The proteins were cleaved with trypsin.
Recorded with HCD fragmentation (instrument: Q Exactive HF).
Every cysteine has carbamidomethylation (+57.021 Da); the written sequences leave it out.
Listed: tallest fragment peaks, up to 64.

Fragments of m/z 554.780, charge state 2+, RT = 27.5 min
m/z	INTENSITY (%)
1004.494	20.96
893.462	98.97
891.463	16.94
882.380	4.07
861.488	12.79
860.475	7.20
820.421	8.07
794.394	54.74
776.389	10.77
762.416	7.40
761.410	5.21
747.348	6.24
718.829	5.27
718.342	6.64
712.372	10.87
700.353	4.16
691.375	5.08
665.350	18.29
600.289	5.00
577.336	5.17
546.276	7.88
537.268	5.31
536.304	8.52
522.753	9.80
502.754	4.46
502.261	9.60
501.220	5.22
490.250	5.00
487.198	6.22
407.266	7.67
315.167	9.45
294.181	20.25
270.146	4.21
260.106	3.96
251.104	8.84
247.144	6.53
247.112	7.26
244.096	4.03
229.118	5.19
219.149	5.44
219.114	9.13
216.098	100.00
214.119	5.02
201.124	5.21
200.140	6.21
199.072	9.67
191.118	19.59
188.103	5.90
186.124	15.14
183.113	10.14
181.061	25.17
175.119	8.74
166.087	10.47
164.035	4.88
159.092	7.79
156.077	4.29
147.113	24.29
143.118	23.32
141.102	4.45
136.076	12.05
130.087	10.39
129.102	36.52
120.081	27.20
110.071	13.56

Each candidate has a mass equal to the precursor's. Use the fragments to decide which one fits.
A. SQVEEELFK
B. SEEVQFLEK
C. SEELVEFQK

Final answer: A, SQVEEELFK. Matched b and y fragment ions: 9 for A, 2 for B and 1 for C.

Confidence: 0.99
Fragment matches: 120.081 imm. F | 129.102 y1-H2O | 130.087 y1-NH3 | 147.113 y1 | 188.103 a2 | 199.072 b2-NH3 | 201.124 internal VE-CO | 216.098 b2 | 229.118 internal VE | 294.181 y2 | 315.167 b3 | 407.266 y3 | 501.220 internal EEEL | 502.261 y8-H2O(2+) | 502.754 y8-NH3(2+) | 536.304 y4 | 665.350 y5 | 776.389 y6-H2O | 794.394 y6 | 893.462 y7 | 1004.494 y8-NH3